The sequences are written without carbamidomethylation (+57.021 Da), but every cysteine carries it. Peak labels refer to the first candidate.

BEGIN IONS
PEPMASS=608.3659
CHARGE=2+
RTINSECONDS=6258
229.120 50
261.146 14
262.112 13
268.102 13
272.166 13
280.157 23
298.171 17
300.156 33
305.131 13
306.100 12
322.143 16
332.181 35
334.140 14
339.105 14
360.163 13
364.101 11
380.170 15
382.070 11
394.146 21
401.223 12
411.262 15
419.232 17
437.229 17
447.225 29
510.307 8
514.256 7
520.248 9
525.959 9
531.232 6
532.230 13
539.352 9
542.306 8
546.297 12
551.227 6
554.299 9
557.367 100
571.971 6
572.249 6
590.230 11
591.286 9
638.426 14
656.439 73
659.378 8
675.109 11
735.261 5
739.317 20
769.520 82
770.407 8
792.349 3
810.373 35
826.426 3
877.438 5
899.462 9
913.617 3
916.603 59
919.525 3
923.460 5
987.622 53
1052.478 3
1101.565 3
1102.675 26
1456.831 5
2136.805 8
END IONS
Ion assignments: b2 229.12, b3 300.16, int(DAF) 334.14, int(PSLL) 411.26, a4 419.23, b4 447.23, y5-H2O 539.35, y5 557.37, y6-H2O 638.43, y6 656.44, b6 659.38, y7 769.52, y9 987.62
Potential peptides:
* LDAFIVPSLLK (prob. 90%)
Precursor error: -8.4 ppm
Explained intensity: 45%
Backbone bonds with an ion: 5 of 10
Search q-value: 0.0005
Precursor neutral mass: 1214.717 Da

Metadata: Derived from Arabidopsis thaliana. Samples loaded on concentrator gel, in-gel trypsin digestion (Bruker Proteineer); nanoLC on BEH C18 column, 150 min gradient; TripleTOF 5600, positive ESI, information-dependent acquisition. For digestion, trypsin was used. Measurements were performed with TripleTOF 5600 as the instrument.